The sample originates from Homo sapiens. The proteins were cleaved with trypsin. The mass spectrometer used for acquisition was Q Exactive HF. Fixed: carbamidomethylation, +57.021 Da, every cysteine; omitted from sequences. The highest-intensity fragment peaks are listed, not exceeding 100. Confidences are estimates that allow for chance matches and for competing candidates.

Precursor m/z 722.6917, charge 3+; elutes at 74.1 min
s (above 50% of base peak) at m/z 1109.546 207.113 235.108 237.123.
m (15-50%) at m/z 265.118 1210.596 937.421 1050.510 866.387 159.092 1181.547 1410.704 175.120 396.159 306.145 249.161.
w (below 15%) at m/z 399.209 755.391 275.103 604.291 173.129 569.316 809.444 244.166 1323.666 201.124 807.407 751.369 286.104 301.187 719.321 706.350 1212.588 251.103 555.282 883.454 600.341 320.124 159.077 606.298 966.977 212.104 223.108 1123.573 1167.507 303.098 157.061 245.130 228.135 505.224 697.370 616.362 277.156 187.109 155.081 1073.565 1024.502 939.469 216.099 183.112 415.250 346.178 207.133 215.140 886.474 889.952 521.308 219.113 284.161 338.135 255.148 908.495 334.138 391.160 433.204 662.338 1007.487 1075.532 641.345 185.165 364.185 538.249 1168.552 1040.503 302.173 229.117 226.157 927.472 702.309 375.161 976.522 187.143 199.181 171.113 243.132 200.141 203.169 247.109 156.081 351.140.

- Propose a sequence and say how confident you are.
  * YAASSYLSLTPEQWK(+42.01)SHR (0.90)

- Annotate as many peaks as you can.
  y1+ 175.120, y3+ 399.209, y4+ 569.316, y5+ 755.391, y6+ 883.454, y8+ 1109.546, y8++ 555.282, y9+ 1210.596, y10+ 1323.666, y10++ 662.338, y11+ 1410.704, b2+ 235.108, b3+ 306.145, b4-H2O+ 375.161, a2+ 207.113, internal SLT-H2O 284.161, internal SLT 302.173, internal SSY-H2O 320.124, internal SSY 338.135, internal SYL-H2O 346.178, internal SYL 364.185, imm. W 159.092

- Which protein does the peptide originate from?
  Immunoglobulin lambda-1 light chain (P0DOX8), residues 176 to 193; it is shared, with other genes numbering 5.

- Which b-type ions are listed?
  b2 and b3.

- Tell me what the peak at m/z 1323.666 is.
  The ion y10+ gives the peak at m/z 1323.666; it corresponds to the last 10 residues (LTPEQWKSHR), charge 1+.

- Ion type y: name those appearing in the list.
  y1, y3, y4, y5, y6, y8, y9, y10 and y11.